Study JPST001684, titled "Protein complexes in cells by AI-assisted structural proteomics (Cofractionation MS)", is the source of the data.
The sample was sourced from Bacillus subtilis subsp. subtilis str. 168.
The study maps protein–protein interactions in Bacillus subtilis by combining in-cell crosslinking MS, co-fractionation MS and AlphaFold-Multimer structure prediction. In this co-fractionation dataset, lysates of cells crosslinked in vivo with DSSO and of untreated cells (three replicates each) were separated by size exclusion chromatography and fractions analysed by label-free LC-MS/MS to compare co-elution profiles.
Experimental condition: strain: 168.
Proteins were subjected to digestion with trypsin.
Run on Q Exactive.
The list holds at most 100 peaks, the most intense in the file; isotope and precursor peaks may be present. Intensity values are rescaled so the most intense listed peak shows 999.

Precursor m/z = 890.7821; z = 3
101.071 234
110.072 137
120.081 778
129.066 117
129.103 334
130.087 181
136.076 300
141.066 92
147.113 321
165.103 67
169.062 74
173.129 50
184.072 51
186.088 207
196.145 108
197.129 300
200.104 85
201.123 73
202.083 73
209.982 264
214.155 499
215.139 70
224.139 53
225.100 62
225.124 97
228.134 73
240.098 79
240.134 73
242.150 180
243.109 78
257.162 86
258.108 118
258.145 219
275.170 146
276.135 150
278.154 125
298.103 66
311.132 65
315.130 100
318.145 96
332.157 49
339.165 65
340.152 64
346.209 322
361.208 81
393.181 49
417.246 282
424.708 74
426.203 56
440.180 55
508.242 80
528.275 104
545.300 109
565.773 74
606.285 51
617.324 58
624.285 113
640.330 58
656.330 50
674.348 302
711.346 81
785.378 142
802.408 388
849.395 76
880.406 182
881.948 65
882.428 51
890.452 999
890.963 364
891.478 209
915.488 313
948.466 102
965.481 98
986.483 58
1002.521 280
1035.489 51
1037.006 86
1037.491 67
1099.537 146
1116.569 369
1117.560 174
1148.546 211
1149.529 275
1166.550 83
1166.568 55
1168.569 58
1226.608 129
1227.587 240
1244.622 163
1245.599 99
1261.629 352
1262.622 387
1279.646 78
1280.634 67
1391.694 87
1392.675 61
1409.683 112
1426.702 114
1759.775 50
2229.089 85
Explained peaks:
101.071 → a(1)
110.072 → immonium H
120.081 → immonium F
129.103 → y(1)-H2O
130.087 → y(1)-NH3
147.113 → y(1)
173.129 → int SL-CO
184.072 → int SN-H2O
200.104 → int QA
201.123 → int SL
202.083 → int SN
214.155 → a(2)
224.139 → b(2)-H2O
225.124 → b(2)-NH3
228.134 → int NL
240.098 → int QE-H2O
242.150 → b(2)
243.109 → int QN
257.162 → y(2)-H2O
258.108 → int QE
258.145 → y(2)-NH3
275.170 → y(2)
276.135 → int FQ
339.165 → b(3)-H2O
340.152 → b(3)-NH3
346.209 → y(3)
417.246 → y(4)
424.708 → b(7)-H2O 2+
426.203 → b(4)-H2O
528.275 → y(5)-NH3
545.300 → y(5)
640.330 → b(11) 2+
656.330 → y(6)-H2O
674.348 → y(6)
711.346 → b(6)-H2O
785.378 → y(7)-NH3
802.408 → y(7)
849.395 → b(7)-NH3
915.488 → y(8)
948.466 → b(8)-NH3
965.481 → b(8)
1002.521 → y(9)
1035.489 → b(9)-NH3
1099.537 → y(10)-NH3
1116.569 → y(10)
1148.546 → b(10)-H2O
1149.529 → b(10)-NH3
1166.550 → b(10)
1226.608 → y(11)-H2O
1227.587 → y(11)-NH3
1244.622 → y(11)
1261.629 → b(11)-H2O
1262.622 → b(22) 2+
1279.646 → b(11)
1391.694 → y(12)
1409.683 → b(12)-NH3
1426.702 → b(12)
Top hit: QLDSVWHVSNLFQNSLQEQAAQK, very strong
Elemental formula: C117H180N34O38; Theoretical neutral mass: 2669.3198 Da; Precursor error: +1.8 ppm; Share of listed intensity explained: 64%; Cleavages seen: 15 of 22; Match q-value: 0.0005; Protein: Acetylornithine aminotransferase (argD, P36839); Protein positions: 57-79; Observed mass: 2669.324 Da